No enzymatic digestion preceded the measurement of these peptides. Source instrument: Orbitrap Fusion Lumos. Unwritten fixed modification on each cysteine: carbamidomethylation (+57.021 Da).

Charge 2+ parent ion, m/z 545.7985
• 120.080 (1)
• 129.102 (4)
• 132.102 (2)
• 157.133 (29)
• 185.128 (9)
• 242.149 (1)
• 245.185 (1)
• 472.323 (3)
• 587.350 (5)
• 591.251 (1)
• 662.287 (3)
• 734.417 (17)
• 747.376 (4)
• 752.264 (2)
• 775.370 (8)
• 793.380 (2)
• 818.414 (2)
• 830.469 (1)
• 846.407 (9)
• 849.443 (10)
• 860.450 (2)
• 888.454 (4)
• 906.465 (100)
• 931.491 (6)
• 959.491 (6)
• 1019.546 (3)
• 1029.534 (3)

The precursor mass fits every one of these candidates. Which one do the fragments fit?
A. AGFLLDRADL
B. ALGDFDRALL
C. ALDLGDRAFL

ALGDFDRALL, candidate B. Ion matches (b and y): 3 for A, 13 for B and 5 for C.

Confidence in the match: 0.99
Fragment ions: imm. F at 120.080, y(1) at 132.102, a(2) at 157.133, b(2) at 185.128, b(3) at 242.149, y(2) at 245.185, y(4) at 472.323, y(5) at 587.350, y(6) at 734.417, a(7) at 747.376, b(7) at 775.370, a(8) at 818.414, b(8) at 846.407, y(7) at 849.443, y(8)-18 at 888.454, y(8) at 906.465, a(9) at 931.491, b(9) at 959.491, y(9) at 1019.546